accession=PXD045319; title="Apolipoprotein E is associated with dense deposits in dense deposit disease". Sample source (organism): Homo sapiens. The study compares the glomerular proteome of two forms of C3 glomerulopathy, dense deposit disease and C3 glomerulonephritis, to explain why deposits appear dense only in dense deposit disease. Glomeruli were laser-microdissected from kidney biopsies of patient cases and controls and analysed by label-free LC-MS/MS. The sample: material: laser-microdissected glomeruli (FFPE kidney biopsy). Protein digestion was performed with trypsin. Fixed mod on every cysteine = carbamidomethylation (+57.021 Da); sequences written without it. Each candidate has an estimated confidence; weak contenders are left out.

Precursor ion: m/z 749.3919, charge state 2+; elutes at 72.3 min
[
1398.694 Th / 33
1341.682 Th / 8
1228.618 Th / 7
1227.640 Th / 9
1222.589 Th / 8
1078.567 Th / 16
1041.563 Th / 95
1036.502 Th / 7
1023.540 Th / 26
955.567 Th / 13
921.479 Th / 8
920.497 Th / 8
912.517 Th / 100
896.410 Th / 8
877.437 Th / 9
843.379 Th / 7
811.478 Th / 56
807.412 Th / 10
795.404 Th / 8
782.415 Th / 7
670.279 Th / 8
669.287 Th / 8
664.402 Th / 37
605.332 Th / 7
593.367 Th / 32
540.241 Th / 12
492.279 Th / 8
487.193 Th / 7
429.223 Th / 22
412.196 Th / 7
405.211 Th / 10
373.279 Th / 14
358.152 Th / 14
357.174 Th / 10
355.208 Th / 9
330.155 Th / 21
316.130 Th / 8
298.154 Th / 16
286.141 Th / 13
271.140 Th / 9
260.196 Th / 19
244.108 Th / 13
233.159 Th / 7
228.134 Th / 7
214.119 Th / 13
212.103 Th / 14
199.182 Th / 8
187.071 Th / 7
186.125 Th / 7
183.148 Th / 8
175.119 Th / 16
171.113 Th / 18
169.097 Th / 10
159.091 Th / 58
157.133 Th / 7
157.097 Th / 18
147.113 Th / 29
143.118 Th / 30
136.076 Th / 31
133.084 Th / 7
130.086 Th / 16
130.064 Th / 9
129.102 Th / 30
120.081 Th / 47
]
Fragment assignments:
imm(F)	120.081
a_2	129.102
y_1-NH3	130.086
imm(Y)	136.076
y_1	147.113
b_2	157.097
imm(W)	159.091
a_3	186.125
b_3	214.119
GW internal	244.108
y_2	260.196
b_4	271.140
WE internal	316.130
GGGW internal	358.152
y_3	373.279
AGYL internal	405.211
y_5	593.367
y_6	664.402
y_7	811.478
y_8	912.517
y_9-H2O	1023.540
y_9	1041.563
y_10	1227.640
y_12	1341.682
y_13	1398.694
Rank 1: VGGGWETFAGYLLK (99%)
Molecular formula: C72H104N16O19; Monoisotopic mass: 1496.7664 Da; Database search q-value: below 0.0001; Organism: Homo sapiens